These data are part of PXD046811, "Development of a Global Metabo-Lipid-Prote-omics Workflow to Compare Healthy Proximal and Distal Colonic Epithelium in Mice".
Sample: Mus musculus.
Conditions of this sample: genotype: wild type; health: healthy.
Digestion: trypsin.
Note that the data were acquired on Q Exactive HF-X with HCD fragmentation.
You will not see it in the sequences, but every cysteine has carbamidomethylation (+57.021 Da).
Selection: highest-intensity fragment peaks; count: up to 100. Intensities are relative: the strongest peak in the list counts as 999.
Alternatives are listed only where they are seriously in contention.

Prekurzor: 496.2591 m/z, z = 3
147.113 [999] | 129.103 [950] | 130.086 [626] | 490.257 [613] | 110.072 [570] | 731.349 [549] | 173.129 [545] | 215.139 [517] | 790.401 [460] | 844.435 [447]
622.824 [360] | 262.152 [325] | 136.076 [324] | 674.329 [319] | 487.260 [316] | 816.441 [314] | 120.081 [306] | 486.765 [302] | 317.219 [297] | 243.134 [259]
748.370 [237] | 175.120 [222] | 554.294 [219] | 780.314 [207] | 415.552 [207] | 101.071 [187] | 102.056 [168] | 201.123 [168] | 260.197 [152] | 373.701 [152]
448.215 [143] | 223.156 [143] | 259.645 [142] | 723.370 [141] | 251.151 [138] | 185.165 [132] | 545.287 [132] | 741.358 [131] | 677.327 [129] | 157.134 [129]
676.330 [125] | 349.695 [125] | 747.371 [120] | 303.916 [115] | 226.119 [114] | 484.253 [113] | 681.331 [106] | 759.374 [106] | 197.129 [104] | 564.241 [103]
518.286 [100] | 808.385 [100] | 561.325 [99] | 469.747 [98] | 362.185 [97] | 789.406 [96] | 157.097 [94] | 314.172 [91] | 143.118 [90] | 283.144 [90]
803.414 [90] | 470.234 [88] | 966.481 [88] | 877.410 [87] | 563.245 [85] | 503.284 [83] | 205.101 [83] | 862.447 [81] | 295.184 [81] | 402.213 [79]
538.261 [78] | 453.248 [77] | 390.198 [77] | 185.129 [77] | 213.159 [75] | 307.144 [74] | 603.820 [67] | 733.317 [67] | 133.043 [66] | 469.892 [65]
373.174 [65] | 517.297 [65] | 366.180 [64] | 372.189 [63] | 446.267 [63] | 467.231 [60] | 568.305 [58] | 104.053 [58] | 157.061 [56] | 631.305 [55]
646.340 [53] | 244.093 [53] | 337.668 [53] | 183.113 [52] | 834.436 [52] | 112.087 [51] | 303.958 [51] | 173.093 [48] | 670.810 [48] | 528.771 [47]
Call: ELHRVEGYIQDK
P(correct): 0.99
Elemental formula: C65H103N19O21 | Mass error: -1.4 ppm | Explained intensity: 43% | Cleavages seen: 7 of 11 | Observed mass: 1485.755 Da
Annotated peaks: 101.071 imm(Q), 102.056 a_1, 110.072 imm(H), 112.087 imm(R-NH3), 129.103 y_1-H2O, 130.086 y_1-NH3, 136.076 imm(Y), 147.113 y_1, 215.139 a_2, 243.134 b_2, 259.645 b_4-H2O 2+, 362.185 y_6 2+, 372.189 y_3-H2O, 373.174 y_3-NH3, 373.701 b_6-H2O 2+, 390.198 y_3, 402.213 b_7-H2O 2+, 415.552 y_10 3+, 453.248 y_11 3+, 490.257 parent-H2O 3+, 503.284 y_4, 518.286 b_4-H2O, 545.287 y_9-H2O 2+, 554.294 y_9 2+, 622.824 y_10 2+, 723.370 y_6, 747.371 b_6-NH3, 803.414 b_7-H2O, 966.481 b_8-H2O